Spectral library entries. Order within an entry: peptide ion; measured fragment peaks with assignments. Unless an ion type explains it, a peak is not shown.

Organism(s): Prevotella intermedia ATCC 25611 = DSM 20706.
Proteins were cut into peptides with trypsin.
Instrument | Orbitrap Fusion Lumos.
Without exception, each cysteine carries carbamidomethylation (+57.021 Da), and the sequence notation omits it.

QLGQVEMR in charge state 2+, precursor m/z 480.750
84.044: 8 Imm-E-H2O, 86.096: 11 Imm-L/I, 101.071: 14 a1+, 102.055: 2 Imm-E, 112.087: 2 Imm-R-NH3
158.092: 6 y1-NH3+, 175.119: 26 y1+, 186.087: 28 internal-GQ, 214.155: 39 a2+, 224.139: 18 b2-H2O+
225.123: 20 b2-NH3+, 242.150: 7 b2+, 281.161: 4 b3-H2O+, 282.145: 4 b3-NH3+, 285.156: 3 internal-GQV
289.133: 6 y2-NH3+, 299.171: 21 b3+, 306.159: 52 y2+, 322.663: 5 y5-H2O++, 351.666: 4 y6-NH3++
409.219: 6 b4-H2O+, 410.203: 9 b4-NH3+, 417.192: 5 y3-H2O+, 435.202: 39 y3+, 471.745: 48 precursor-H2O++
508.287: 4 b5-H2O+, 509.273: 2 b5-NH3+, 517.244: 2 y4-NH3+, 534.270: 46 y4+, 637.330: 6 b6-H2O+
644.318: 2 y5-H2O+, 645.303: 10 y5-NH3+, 662.329: 9 y5+, 702.324: 13 y6-NH3+, 719.350: 100 y6+
832.433: 9 y7+
Assignment confidence: confident